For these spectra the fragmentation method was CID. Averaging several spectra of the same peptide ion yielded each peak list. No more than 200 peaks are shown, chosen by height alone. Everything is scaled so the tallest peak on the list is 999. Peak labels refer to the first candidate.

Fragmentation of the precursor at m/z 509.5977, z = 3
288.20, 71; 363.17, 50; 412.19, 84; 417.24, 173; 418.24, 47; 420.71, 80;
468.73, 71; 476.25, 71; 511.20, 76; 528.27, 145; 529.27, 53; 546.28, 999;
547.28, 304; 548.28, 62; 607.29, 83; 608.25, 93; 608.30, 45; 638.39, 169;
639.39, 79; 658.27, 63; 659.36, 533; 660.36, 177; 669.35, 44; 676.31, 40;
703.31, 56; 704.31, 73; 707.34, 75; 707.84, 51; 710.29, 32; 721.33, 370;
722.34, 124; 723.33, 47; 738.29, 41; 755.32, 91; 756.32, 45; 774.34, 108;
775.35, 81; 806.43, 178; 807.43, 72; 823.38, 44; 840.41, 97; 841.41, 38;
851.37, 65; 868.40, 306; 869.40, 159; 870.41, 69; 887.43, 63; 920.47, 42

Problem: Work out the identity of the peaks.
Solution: y2 (288.20) | int PHQ (363.17) | y3 (417.24) | y3 isotope (418.24) | b4 (476.25) | int HQMN (511.20) | y4-18 (528.27) | y4-18 isotope (529.27) | y4 (546.28) | y4 isotope (547.28) | y4 2nd isotope (548.28) | b5 (607.29) | int PHQMN (608.25) | b5 isotope (608.30) | y5 (659.36) | y5 isotope (660.36) | b6-17 (704.31) | y11(2+) (707.34) | y11(2+) isotope (707.84) | b6 (721.33) | b6 isotope (722.34) | b6 2nd isotope (723.33) | int PHQMNF (755.32) | int PHQMNF isotope (756.32) | y6 (806.43) | y6 isotope (807.43) | a7 (840.41) | a7 isotope (841.41) | b7-17 (851.37) | b7 (868.40) | b7 isotope (869.40) | b7 2nd isotope (870.41) | y7 (920.47)

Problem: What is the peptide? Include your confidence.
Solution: LPHQMNFLEELR
Match probability: 99%

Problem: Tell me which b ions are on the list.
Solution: b4, b5, b6 and b7.

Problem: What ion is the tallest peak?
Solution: m/z 546.28 is y4: the last 4 residues (EELR), charge 1+.

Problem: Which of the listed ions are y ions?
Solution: y2, y3, y4, y5, y6, y7 and y11.

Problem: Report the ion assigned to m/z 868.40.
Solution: It is b7 at m/z 868.40: the first 7 residues (LPHQMNF), charge 1+.